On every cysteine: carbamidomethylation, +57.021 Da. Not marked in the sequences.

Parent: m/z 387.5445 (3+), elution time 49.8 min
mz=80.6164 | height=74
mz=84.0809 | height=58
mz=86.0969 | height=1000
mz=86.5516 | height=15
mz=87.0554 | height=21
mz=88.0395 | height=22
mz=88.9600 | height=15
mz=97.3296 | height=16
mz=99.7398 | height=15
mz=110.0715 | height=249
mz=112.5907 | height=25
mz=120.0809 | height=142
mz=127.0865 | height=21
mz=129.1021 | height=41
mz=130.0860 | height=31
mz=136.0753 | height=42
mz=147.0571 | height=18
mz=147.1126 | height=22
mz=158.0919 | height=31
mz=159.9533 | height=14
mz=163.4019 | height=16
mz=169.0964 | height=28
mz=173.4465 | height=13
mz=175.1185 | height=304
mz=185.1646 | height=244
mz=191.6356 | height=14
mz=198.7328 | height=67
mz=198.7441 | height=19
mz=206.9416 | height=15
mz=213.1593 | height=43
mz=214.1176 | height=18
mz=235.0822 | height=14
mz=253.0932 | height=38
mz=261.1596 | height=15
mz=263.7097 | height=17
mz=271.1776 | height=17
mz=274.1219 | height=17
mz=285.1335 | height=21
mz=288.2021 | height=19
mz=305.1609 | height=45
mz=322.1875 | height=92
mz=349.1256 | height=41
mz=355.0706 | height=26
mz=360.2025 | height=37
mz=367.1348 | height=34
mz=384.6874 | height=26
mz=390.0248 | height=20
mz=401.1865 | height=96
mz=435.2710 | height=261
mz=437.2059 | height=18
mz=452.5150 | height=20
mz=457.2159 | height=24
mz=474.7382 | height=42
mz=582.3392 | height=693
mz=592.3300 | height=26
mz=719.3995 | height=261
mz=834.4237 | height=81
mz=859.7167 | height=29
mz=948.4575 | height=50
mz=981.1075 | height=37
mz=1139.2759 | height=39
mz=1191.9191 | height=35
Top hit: LVNDHFLFR, 99%
Molecular formula: C55H81N15O13; Precursor mass error: -1.9 ppm; Backbone bonds with an ion: 7 of 8; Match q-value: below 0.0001
Annotation: 175.1185 y1+, 322.1875 y2+, 435.2710 y3+, 582.3392 y4+, 719.3995 y5+, 360.2025 y5++, 834.4237 y6+, 474.7382 y7++, 213.1593 b2+, 158.0919 y1-NH3+, 305.1609 y2-NH3+, 185.1646 a2+, 214.1176 internal-VN, 253.0932 internal-DH, 261.1596 internal-FL, 285.1335 internal-HF, 367.1348 internal-NDH, 86.0969 L/I immonium, 87.0554 N immonium, 88.0395 D immonium, 110.0715 H immonium, 120.0809 F immonium

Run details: Derived from Schistosoma mansoni. Recorded for this sample: material: esophageal fragment of adult worm; time: adult, 45 days after mouse infection. For digestion, trypsin was used. The instrument used was Q Exactive HF.